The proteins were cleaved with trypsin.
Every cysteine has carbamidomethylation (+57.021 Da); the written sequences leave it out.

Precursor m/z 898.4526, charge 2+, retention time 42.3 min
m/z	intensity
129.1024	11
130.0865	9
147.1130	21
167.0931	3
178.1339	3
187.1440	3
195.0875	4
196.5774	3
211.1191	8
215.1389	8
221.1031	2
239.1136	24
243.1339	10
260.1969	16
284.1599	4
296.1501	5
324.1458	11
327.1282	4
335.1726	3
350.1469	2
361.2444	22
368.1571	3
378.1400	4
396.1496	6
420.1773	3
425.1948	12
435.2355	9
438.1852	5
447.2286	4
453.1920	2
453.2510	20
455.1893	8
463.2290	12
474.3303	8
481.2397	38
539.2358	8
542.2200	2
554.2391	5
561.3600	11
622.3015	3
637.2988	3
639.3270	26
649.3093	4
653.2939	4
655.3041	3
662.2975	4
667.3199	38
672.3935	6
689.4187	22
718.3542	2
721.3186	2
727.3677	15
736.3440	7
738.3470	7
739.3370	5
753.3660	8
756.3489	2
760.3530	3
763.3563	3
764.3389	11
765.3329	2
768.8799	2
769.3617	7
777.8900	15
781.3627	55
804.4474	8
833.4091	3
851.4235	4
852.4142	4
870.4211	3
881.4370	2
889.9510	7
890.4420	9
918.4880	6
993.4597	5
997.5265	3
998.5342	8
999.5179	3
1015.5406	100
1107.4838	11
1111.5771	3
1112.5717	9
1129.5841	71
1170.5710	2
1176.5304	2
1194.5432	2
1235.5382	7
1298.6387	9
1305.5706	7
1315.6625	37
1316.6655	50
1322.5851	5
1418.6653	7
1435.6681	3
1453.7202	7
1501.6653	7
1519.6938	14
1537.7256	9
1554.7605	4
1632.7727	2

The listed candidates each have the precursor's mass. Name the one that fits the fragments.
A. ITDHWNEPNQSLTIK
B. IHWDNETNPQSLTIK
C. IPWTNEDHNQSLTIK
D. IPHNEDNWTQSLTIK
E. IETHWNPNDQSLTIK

The answer is E.

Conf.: 99%
Ions assigned:
129.1024 y(1)-H2O
130.0865 y(1)-NH3
147.1130 y(1)
211.1191 internal TH-CO
215.1389 a(2)
221.1031 internal TH-H2O
239.1136 internal TH
243.1339 b(2)
260.1969 y(2)
296.1501 internal HW-CO
324.1458 internal HW
327.1282 internal PND
350.1469 internal ETH-H2O
361.2444 y(3)
368.1571 internal ETH
425.1948 internal THW
438.1852 internal HWN
455.1893 internal PNDQ
463.2290 b(4)-H2O
474.3303 y(4)
481.2397 b(4)
539.2358 internal THWN
542.2200 internal PNDQS
554.2391 internal ETHW
561.3600 y(5)
639.3270 a(5)
649.3093 b(5)-H2O
655.3041 internal PNDQSL
667.3199 b(5)
672.3935 y(6)-NH3
689.4187 y(6)
718.3542 y(12)-NH3 2+
753.3660 a(6)
763.3563 b(6)-H2O
764.3389 b(6)-NH3
768.8799 y(13)-NH3 2+
781.3627 b(6)
804.4474 y(7)
918.4880 y(8)
997.5265 y(9)-H2O
1015.5406 y(9)
1107.4838 b(9)
1111.5771 y(10)-H2O
1129.5841 y(10)
1235.5382 b(10)
1298.6387 y(11)-NH3
1315.6625 y(11)
1316.6655 y(11) isotope
1322.5851 b(11)
1435.6681 b(12)
1519.6938 b(13)-NH3
1632.7727 b(14)-NH3